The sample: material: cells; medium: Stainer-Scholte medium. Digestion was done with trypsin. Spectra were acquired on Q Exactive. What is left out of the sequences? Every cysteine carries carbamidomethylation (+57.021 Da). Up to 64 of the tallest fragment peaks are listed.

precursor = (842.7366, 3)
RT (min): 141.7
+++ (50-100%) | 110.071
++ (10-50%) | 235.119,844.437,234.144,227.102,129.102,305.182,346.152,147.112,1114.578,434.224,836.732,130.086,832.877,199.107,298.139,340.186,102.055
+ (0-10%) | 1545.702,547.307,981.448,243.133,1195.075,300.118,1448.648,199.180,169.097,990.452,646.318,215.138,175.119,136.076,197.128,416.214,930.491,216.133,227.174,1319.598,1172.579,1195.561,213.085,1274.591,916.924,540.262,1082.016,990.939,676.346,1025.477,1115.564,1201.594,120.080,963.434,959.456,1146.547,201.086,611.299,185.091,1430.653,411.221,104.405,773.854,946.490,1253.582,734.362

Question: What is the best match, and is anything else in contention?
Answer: HPEIVAYRDLDEEDPAEIEASK
Confidence: confident

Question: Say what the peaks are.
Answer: immonium H at 110.071, b2 at 235.119, y8 at 844.437, y2 at 234.144, internal PE at 227.102, y1-H2O at 129.102, y3 at 305.182, b3-H2O at 346.152, y1 at 147.112, y4 at 434.224, precursor-H2O^3 at 836.732, y1-NH3 at 130.086, b14-H2O^2 at 832.877, internal PE-CO at 199.107, internal PAE at 298.139, internal PEI at 340.186, immonium E at 102.055, y5 at 547.307, b17-H2O^2 at 981.448, internal EI at 243.133, y21^2 at 1195.075, internal PA at 169.097, b17^2 at 990.452, b11-H2O^2 at 646.318, internal EI-CO at 215.138, immonium Y at 136.076, y4-H2O at 416.214, y2-H2O at 216.133, internal DP at 213.085, b16-H2O^2 at 916.924, internal PAEIE at 540.262, y19^2 at 1082.016, y6 at 676.346, y18^2 at 1025.477, y9 at 959.456, y20^2 at 1146.547, internal AE at 201.086, internal PAEIEA at 611.299, internal DP-CO at 185.091, internal PAEI at 411.221

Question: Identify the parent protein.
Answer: Succinate--CoA ligase [ADP-forming] subunit beta (sucC, Q7WKM5), residues 226 to 247.

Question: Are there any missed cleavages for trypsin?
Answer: Yes: after R8 (1 in all).